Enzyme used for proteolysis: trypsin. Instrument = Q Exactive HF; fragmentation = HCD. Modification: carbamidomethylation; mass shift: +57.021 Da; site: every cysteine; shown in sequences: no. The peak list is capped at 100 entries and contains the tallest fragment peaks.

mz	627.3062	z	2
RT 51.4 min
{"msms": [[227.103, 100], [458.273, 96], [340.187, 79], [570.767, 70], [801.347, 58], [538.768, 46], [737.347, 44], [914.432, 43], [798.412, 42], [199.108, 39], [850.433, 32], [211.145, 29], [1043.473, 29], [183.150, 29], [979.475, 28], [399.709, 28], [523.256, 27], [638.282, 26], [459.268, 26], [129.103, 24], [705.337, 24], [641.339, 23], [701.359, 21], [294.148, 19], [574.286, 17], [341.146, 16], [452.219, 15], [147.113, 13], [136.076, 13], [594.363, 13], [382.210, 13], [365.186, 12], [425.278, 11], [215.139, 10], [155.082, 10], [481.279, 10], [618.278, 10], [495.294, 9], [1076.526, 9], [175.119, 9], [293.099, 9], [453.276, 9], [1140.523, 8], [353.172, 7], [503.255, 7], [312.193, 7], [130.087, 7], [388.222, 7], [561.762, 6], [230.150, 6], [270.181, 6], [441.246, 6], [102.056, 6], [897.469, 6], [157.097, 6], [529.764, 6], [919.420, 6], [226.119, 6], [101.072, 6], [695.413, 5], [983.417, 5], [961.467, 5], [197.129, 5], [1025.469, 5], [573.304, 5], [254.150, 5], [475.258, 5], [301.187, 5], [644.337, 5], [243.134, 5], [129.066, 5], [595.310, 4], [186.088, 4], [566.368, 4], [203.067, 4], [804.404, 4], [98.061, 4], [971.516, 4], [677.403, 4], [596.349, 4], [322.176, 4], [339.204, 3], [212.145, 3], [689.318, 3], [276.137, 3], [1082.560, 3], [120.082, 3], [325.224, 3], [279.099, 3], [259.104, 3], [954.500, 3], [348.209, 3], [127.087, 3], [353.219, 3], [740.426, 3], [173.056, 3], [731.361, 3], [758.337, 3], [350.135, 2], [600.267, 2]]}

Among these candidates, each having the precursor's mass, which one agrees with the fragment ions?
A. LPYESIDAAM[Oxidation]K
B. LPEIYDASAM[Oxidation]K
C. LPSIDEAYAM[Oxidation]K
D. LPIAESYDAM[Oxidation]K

(B)

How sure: very strong
What each peak is: {"102.056": "Imm-E", "129.103": "y1-H2O+", "130.087": "y1-NH3+", "136.076": "Imm-Y", "147.113": "y1+", "183.150": "a2+", "211.145": "b2+", "212.145": "b2+ isotope", "230.150": "y2-CH4SO+", "276.137": "y2-H2O+", "294.148": "y2+", "301.187": "y3-CH4SO+", "312.193": "a3+", "322.176": "b3-H2O+", "340.187": "b3+", "350.135": "int YDA", "365.186": "y3+", "388.222": "y4-CH4SO+", "425.278": "a4+", "452.219": "y4+", "453.276": "b4+", "503.255": "int PEIY", "523.256": "y5+", "538.768": "y10-CH4SO++", "561.762": "y10-H2O++", "570.767": "y10++", "574.286": "y6-CH4SO+", "595.310": "parent-CH4SO++", "618.278": "int PEIYD", "638.282": "y6+", "689.318": "int PEIYDA", "731.361": "b6+", "737.347": "y7-CH4SO+", "801.347": "y7+", "850.433": "y8-CH4SO+", "914.432": "y8+", "979.475": "y9-CH4SO+", "1025.469": "y9-H2O+", "1043.473": "y9+", "1076.526": "y10-CH4SO+", "1140.523": "y10+"}
Apparently also in the isolation window: VPGVQITSDGQPGADPSVR, 3+, precursor 627.32. Ions: y1+ 175.119, b2+ 197.129, b3+ 254.150, b4+ 353.219, y4+ 458.273, b5+ 481.279, y5+ 573.304, b6+ 594.363, y6+ 644.337, b7+ 695.413, y7+ 701.359, y8+ 798.412, b9+ 897.469